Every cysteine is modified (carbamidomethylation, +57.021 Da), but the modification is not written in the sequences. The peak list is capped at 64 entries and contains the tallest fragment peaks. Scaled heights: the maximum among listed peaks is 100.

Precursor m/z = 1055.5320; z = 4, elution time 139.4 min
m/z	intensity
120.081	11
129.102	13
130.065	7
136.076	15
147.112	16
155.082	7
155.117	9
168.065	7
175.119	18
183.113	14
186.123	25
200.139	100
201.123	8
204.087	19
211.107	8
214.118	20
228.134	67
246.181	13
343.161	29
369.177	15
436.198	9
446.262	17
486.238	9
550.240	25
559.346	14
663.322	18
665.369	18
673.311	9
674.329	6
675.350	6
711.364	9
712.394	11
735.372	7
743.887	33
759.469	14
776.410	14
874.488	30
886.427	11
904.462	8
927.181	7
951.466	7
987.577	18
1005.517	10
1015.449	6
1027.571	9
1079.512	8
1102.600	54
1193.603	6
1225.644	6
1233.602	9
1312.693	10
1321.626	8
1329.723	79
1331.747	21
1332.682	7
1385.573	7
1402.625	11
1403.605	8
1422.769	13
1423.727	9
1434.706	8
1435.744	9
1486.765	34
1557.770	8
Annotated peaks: 147.112 = y1, 246.181 = y2, 446.262 = y4, 559.346 = y5, 759.469 = y7, 874.488 = y8, 987.577 = y9, 1102.600 = y10, 1329.723 = y12, 665.369 = y12++, 129.102 = y1-H2O, 1312.693 = y12-NH3, 343.161 = int NLD, 120.081 = imm F
Match: [Acetyl]-VFDAELSQLQTQVGDTSVVLSMDNNRNLDLDSIIAEVK
P(correct): 0.60

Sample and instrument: Organism(s): Homo sapiens. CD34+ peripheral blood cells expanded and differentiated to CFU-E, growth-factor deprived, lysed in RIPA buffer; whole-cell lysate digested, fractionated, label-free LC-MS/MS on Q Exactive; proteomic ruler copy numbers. Sample details: strain: primary erythroid progenitor (CFU-E) cells; material: whole cell lysate; clinical group: healthy donor; treatment: unstimulated, growth factor deprived; method: label-free LC-MS/MS, Q Exactive. The experiment used HCD for fragmentation.